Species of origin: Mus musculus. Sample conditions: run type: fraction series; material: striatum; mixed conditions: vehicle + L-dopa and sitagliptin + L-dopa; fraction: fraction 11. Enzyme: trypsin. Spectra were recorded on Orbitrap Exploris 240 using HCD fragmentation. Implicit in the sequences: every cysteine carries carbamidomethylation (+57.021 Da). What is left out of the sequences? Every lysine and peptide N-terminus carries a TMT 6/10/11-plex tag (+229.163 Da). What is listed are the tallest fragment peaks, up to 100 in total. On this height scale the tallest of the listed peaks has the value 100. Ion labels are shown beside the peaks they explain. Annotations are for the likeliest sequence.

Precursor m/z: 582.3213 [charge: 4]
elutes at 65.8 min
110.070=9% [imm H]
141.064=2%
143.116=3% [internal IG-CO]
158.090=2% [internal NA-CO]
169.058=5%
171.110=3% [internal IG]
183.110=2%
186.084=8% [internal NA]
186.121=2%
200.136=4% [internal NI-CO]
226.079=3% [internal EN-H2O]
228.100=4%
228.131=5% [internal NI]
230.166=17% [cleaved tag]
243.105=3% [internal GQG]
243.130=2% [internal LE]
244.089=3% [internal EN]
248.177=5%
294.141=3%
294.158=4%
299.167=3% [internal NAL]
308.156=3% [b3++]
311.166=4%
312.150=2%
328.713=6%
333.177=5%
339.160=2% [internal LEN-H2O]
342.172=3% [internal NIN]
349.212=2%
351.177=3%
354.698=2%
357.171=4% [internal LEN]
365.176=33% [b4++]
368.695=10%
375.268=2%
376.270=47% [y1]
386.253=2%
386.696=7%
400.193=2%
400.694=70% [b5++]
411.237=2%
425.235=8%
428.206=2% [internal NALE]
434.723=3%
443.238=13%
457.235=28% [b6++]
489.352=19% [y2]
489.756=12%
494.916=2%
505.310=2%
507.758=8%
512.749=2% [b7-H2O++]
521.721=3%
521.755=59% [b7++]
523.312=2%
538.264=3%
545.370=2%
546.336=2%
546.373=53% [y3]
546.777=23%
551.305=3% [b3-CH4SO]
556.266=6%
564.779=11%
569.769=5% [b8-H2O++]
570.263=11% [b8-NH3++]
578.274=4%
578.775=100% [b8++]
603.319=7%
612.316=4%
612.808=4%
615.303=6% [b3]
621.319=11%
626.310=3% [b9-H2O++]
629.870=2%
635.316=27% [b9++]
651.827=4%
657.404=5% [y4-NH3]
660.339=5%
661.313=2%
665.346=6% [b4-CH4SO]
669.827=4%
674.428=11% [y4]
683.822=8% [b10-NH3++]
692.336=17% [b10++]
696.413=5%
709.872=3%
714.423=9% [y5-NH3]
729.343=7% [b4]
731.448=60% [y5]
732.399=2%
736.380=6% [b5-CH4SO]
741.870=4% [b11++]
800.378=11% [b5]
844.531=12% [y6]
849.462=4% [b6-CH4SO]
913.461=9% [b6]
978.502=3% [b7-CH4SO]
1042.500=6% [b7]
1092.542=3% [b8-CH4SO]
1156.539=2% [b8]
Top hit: M(+15.99)THNALENINVIGQGLK
Certainty: secure, 99%
Modifications: oxidation on M1
Molecular formula: C95[13C]8H174N26[15N]2O30S
Theoretical neutral mass: 2325.2880 Da
Precursor mass error: -13.7 ppm
Matched intensity: 76%
Bonds covered: 14 of 16
Protein: Transmembrane and coiled-coil domains protein 1 (Tmcc1, Q69ZZ6)
Organism: Mus musculus
Order not shown by the fragments: M1-H3